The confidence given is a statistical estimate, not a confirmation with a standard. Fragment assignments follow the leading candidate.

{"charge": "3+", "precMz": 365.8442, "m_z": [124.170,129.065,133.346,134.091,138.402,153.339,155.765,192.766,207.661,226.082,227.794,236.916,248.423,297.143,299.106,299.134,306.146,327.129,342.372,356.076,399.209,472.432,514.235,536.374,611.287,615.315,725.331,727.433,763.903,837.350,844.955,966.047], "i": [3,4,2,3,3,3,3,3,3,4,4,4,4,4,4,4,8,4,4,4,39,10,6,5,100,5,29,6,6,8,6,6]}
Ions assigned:
m/z 399.209: y3 +SHR
m/z 514.235: y4 +D
m/z 611.287: y5 +P
m/z 306.146: y5^2
m/z 725.331: y6 +N
m/z 297.143: y5-H2O^2
m/z 837.350: y7-NH3
m/z 129.065: int(GA)
m/z 327.129: int(NPD)
Top hit: LGAENPDSHR - probable, 90%
Chemical formula: C44H70N16O17
Mass error: +0.3 ppm
Bond coverage: 4 of 9
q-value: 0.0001
Measured neutral mass: 1094.511 Da

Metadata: Material from Arabidopsis thaliana was analysed. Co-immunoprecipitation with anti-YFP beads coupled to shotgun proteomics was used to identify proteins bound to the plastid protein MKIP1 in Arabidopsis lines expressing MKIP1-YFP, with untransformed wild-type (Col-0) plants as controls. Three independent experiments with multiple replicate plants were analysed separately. Experimental condition: strain: Col-0; extract: anti-YFP co-immunoprecipitate. Proteins were subjected to digestion with trypsin. Instrument used: Q Exactive. Processing: isotope clusters collapsed and converted to charge 1; other peaks left as measured.